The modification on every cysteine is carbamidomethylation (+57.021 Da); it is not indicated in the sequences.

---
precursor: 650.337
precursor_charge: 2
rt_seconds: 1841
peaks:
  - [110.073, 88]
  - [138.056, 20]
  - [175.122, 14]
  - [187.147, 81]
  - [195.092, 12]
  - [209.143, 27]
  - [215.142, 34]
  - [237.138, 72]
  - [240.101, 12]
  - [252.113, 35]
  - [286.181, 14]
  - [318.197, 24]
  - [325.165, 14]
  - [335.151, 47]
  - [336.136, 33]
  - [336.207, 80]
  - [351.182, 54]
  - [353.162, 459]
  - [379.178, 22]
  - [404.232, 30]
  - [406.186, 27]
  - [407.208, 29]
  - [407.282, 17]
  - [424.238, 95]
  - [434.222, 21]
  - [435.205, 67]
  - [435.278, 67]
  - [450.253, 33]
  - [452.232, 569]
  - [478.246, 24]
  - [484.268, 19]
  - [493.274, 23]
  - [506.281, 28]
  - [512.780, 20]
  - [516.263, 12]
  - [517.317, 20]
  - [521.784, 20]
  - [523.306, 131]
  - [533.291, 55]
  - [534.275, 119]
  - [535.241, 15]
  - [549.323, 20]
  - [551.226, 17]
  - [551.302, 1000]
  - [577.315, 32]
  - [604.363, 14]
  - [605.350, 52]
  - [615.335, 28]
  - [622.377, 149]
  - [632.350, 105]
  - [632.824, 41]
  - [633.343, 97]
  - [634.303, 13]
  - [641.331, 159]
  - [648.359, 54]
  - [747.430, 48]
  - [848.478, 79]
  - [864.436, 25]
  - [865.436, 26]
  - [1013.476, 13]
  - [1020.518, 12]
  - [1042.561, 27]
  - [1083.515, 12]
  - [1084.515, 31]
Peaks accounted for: y1 +R 175.122, y4 +ATG 404.232, y5 +I 517.317, y6 +M 648.359, y7 +V 747.430, y8 +T 848.478, y9²⁺ +H 493.274, y10 +G 1042.561, y10²⁺ 521.784, y9-H2O²⁺ 484.268, y10-H2O²⁺ 512.780, b2-H2O 240.101, b6-H2O 634.303, p-H2O²⁺ 641.331, imm H 110.073
Peptide matches:
1. EQGHTVMIATGR, probability 90%
Modified residues: none
Molecular formula: C53H90N18O18S
Matched intensity: 13%
Bond coverage: 8 of 11
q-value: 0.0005
From protein: 5-amino-6-ribitylamino-2,4(1H, 3H)-pyrimidinedione 5'-phosphate phosphatase (Promiscuous) (ribZC, A0A1D2KYN2)
Precursor neutral mass: 1298.659 Da
Order taken from the database: E1-Q2, A9-G11

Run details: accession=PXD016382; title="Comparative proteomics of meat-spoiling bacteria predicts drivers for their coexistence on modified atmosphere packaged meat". The sample: material: bacterial cells; medium: meat simulation medium; time: exponential growth phase. The protease used was trypsin. Data were collected with HCD fragmentation on Q Exactive HF-X.